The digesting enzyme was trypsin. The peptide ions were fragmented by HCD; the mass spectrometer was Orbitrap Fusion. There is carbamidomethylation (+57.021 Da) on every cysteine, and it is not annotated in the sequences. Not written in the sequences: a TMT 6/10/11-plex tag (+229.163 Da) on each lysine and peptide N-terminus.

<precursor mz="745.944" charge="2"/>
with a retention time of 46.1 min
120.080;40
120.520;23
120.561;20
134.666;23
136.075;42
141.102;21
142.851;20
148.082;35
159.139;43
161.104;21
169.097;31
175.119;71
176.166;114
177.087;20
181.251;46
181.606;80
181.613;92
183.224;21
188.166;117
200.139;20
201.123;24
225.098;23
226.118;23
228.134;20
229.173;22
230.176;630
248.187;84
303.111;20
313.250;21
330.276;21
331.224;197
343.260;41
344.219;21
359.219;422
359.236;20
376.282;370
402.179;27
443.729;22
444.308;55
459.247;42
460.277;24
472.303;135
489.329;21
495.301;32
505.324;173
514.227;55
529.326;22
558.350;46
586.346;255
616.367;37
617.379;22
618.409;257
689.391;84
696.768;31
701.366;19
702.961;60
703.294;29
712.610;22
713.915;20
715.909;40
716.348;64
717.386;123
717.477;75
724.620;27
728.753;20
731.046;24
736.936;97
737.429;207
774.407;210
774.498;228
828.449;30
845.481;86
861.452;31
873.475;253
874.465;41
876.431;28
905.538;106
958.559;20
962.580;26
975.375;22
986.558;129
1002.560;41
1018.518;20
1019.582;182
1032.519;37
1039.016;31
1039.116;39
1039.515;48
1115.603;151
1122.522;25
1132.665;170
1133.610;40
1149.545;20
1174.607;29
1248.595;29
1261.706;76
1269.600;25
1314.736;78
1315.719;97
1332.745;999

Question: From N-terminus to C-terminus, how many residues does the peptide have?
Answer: Residues: 9.

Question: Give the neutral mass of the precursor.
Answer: Taking the proton mass 1.00728 off the m/z and then multiplying by 2 gives 1489.873 Da.

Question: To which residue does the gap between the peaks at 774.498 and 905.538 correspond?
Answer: The residue matching the gap of 131.040 is methionine (M), residue mass 131.040.

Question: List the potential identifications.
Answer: ELNMGVLEK (high)

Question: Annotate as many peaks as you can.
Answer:
a1	331.224
b1	359.219
y4++	359.236
y1	376.282
a2	444.308
b2	472.303
y2	505.324
a3	558.350
b3	586.346
y3	618.409
a4	689.391
b4	717.386
y4	717.477
parent-H2O++	736.936
parent-NH3++	737.429
b5	774.407
y5	774.498
a6	845.481
b6	873.475
y6	905.538
b7	986.558
y7-NH3	1002.560
y7	1019.582
b8	1115.603
y8	1132.665